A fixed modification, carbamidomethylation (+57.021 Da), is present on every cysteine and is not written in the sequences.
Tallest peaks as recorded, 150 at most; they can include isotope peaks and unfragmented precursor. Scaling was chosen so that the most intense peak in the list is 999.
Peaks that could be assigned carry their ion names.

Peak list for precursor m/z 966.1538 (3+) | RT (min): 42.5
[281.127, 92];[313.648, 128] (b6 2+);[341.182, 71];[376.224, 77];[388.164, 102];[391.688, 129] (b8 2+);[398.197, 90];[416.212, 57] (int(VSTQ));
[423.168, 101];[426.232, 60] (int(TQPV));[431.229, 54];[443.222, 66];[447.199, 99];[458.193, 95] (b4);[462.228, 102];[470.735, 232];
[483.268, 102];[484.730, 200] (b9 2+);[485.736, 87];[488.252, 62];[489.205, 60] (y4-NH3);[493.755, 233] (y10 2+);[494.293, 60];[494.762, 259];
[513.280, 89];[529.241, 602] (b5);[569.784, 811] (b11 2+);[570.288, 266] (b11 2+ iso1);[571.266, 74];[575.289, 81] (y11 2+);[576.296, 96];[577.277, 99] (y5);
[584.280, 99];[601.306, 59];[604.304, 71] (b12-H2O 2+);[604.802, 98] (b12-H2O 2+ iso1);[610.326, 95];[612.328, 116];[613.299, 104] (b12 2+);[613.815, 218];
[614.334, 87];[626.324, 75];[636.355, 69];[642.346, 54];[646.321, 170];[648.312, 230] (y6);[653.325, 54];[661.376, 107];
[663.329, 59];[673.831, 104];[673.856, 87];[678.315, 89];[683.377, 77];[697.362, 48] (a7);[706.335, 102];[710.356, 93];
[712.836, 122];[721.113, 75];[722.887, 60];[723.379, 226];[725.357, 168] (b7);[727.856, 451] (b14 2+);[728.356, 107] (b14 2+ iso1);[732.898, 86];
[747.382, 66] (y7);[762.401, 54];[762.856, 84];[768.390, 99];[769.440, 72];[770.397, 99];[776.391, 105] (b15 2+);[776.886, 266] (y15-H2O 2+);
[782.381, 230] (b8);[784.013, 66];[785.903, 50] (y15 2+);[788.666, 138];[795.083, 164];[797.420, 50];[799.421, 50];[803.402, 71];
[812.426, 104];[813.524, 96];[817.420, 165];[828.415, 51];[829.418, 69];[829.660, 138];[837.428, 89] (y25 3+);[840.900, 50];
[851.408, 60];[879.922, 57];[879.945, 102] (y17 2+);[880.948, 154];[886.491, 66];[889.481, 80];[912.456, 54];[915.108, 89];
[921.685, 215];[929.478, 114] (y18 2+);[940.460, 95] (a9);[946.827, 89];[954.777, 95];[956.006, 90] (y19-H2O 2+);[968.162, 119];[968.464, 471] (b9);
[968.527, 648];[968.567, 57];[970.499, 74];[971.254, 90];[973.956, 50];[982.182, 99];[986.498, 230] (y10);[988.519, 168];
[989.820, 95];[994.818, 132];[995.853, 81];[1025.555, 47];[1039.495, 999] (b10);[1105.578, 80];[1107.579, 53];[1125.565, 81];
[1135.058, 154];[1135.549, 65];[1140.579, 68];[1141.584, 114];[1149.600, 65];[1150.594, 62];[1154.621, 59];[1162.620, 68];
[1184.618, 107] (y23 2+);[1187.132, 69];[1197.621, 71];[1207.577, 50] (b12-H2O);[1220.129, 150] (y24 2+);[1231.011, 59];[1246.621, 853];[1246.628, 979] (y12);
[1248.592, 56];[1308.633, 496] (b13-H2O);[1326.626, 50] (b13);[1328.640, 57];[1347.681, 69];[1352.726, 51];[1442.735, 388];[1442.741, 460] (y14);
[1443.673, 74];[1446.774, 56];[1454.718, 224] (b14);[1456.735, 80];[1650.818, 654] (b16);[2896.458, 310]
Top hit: RDDAAPVGWAVSTQPVPYPAAVAAMEAR
ID confidence: almost certain
Mods: none | Chemical formula: C128H198N36O39S | Theoretical neutral mass: 2895.4338 Da | Bond coverage: 19 of 27 | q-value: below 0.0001 | Organism: Caulobacter vibrioides | Measured neutral mass: 2895.440 Da | Order not fixed by the main ion series: R1-D3, P19-A21, A24-R28

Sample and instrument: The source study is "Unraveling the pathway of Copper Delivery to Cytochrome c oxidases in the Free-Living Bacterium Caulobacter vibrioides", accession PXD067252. The sample is from Caulobacter vibrioides NA1000. Protease for the digest: trypsin. The experiment used timsTOF Pro as its mass spectrometer.